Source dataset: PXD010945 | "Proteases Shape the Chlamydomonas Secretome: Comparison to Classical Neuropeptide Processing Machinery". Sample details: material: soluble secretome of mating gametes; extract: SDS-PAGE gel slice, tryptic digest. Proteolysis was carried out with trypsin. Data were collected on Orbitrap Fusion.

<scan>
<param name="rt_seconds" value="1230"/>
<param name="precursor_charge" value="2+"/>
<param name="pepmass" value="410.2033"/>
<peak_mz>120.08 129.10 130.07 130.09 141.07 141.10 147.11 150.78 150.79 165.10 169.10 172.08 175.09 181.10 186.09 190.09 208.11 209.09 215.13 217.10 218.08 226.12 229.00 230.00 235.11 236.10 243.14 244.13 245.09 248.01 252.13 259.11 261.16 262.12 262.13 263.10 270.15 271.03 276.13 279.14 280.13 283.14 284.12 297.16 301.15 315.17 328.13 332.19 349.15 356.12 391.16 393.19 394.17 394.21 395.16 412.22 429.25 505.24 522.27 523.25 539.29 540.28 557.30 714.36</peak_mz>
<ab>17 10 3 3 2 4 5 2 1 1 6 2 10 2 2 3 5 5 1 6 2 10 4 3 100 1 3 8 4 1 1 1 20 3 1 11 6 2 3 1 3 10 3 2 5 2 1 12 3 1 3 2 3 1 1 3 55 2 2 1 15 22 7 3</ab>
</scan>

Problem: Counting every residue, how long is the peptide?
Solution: Residues: 7.

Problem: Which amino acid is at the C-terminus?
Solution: Residue: lysine (K).

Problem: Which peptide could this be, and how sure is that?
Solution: DFQPANK, probability 0.99

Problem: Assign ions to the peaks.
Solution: [(120.08, "imm F"), (129.10, "y1-H2O"), (130.09, "y1-NH3"), (141.10, "int(PA-CO)"), (147.11, "y1"), (169.10, "int(PA)"), (186.09, "int(AN)"), (215.13, "y4++"), (226.12, "int(QP)"), (235.11, "a2"), (243.14, "y2-H2O"), (244.13, "y2-NH3"), (245.09, "b2-H2O"), (261.16, "y2"), (263.10, "b2"), (276.13, "int(FQ)"), (283.14, "int(PAN)"), (297.16, "int(QPA)"), (315.17, "y3-NH3"), (332.19, "y3"), (391.16, "b3"), (412.22, "y4-NH3"), (429.25, "y4"), (540.28, "y5-NH3"), (557.30, "y5")]

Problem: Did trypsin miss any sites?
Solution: The peptide contains none.

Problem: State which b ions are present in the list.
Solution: b2 and b3.

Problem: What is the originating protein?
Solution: Ribulose bisphosphate carboxylase small subunit, chloroplastic 1 (RBCS1, P00873), residues 176 to 182.